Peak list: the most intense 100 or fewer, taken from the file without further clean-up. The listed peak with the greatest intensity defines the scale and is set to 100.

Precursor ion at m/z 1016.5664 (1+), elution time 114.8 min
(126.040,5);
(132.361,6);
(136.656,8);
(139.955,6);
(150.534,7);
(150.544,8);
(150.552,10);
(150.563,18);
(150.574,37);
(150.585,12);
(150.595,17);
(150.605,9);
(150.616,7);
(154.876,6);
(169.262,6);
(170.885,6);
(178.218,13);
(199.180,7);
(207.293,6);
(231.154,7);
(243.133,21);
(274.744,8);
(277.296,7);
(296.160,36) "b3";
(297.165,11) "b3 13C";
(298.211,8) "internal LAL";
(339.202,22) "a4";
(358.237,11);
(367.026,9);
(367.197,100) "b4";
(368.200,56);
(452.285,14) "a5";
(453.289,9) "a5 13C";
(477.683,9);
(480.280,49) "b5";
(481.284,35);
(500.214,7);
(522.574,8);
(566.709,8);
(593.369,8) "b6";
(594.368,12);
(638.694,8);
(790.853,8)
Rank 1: (pyro)-QALALIELY
P(correct): 0.99
Mods: cyclisation to pyroglutamate on the N-terminus; Chemical formula: C49H77N9O14; Monoisotopic mass: 1015.5590 Da; Matched intensity: 39%; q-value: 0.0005; Observed mass: 1015.559 Da; Stretches of unproven order: Q1-L3, E7-Y9

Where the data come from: Origin (species): Homo sapiens. Recorded for this sample: extract: HLA-I bound peptides (immunoprecipitation). Enzyme: none (no digestion step). MS/MS on Orbitrap Fusion Lumos, fragmentation by HCD.